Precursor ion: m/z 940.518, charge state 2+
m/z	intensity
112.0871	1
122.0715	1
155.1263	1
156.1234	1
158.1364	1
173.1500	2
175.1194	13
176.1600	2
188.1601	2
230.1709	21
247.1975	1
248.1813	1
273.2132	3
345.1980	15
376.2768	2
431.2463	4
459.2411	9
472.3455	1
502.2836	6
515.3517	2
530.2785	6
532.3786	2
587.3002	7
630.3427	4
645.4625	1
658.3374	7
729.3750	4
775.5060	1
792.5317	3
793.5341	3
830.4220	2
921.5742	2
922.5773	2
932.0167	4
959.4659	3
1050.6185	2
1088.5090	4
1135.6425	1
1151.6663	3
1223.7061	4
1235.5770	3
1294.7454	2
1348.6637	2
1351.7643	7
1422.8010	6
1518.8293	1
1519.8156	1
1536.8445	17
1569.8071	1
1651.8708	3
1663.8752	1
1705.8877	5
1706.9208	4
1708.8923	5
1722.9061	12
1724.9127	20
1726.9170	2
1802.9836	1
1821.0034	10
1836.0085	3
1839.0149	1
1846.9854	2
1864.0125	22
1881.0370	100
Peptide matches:
#1 [TMT6plex]-DNAGAATEEFIK[TMT6plex]R	99%
Formula: C76[13C]8H136N20[15N]2O26
Calculated monoisotopic mass: 1879.0205 Da
Cleavages seen: 12 of 12
Protein match: Fructose-bisphosphate aldolase C (ALDOC, P09972)
Protein positions: 319-331
Protein's organism: Homo sapiens
Precursor neutral mass: 1879.021 Da
Stretches of unproven order: none
Marked peaks: imm(R-NH3) 112.0871; y1 175.1194; cleaved tag 230.1709; b1 345.1980; a2 431.2463; b2 459.2411; a3 502.2836; y2-NH3 515.3517; b3 530.2785; y2 532.3786; b4 587.3002; a5 630.3427; y3 645.4625; b5 658.3374; b6 729.3750; y4-NH3 775.5060; y4 792.5317; b7 830.4220; y5 921.5742; b8 959.4659; y6 1050.6185; b9 1088.5090; y7 1151.6663; b10 1235.5770; b11 1348.6637

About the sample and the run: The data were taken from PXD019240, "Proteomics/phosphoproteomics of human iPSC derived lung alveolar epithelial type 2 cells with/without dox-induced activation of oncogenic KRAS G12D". Organism: Homo sapiens. Sample details: strain: iPSC line with NKX2-1 GFP and SFTPC tdTomato reporters; material: iPSC-derived alveolar epithelial type 2 cells; genotype: doxycycline-inducible KRAS G12D in AAVS1; extract: whole proteome; tmt mix: doxycycline vs vehicle. Protein cleavage by trypsin. Data were collected on Q Exactive HF-X. Where isotope peaks gave a fragment's charge, it was converted to its singly charged m/z.